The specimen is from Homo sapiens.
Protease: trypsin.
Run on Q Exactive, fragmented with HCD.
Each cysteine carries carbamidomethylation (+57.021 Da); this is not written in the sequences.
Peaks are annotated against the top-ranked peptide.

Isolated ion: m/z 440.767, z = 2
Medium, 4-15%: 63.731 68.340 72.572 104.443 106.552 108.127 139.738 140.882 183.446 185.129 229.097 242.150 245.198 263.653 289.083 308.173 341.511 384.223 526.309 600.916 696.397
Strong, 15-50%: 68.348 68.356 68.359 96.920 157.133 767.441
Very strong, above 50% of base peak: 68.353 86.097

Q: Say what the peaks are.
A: 526.309 y4+ | 263.653 y4++ | 696.397 y6+ +GL | 767.441 y7+ +A | 384.223 y7++ | 185.129 b2+ +LA | 242.150 b3+ +G | 157.133 a2+ | 308.173 int(GLH) | 86.097 Imm-L/I

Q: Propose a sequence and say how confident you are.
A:
* LAGLHLEK (0.90)

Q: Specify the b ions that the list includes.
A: b2 and b3.

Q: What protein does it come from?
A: Selenoprotein N (SELENON, Q9NZV5), residues 511 to 518.

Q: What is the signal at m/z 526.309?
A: m/z 526.309: y4+, the last 4 residues (HLEK), charge 1+.